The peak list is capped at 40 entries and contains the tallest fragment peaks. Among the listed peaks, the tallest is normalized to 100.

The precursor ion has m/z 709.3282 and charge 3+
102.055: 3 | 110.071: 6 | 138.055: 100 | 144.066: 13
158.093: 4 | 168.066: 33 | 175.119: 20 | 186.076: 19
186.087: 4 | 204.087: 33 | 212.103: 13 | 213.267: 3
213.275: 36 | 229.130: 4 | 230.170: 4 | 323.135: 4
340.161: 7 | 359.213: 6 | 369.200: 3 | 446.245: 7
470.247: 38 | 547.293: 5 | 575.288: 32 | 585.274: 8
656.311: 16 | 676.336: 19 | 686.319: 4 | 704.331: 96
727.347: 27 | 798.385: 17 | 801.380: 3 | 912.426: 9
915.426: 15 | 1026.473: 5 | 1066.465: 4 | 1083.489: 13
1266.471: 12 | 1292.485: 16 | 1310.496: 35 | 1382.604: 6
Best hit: (+229.16)-ESEEPNQGNNAAADTGHR (confidence 0.99)
Modifications: a TMT 6/10/11-plex tag on the N-terminus
Chemical formula: C81[13C]4H133N28[15N]O35
Theoretical neutral mass: 2124.9623 Da
Mass error: +0.2 ppm
Order not shown by the fragments: G16-H17
Fragment assignments: 102.055 = imm E, 110.071 = imm H, 158.093 = y1-17, 175.119 = y1, 186.087 = int QG, 212.103 = int PN, 230.170 = cleaved tag, 340.161 = int PNQ, 359.213 = b1, 369.200 = y3, 446.245 = b2, 470.247 = y4, 547.293 = a3, 575.288 = b3, 585.274 = y5, 656.311 = y6, 676.336 = a4, 686.319 = b4-18, 704.331 = b4, 727.347 = y7, 798.385 = y8, 801.380 = b5, 912.426 = y9, 915.426 = b6, 1026.473 = y10, 1066.465 = y11-17, 1083.489 = y11, 1382.604 = b11-17

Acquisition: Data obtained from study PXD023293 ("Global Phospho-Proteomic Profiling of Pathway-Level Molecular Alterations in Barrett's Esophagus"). The material is from Homo sapiens. Sample conditions: material: esophageal biopsy; multiplexed: Barrett's esophagus, paired adjacent normal and non-Barrett's control biopsies. The peptides result from digestion with trypsin. Instrument of acquisition: Q Exactive HF-X. The software merged each recognised isotope cluster into one peak at charge 1.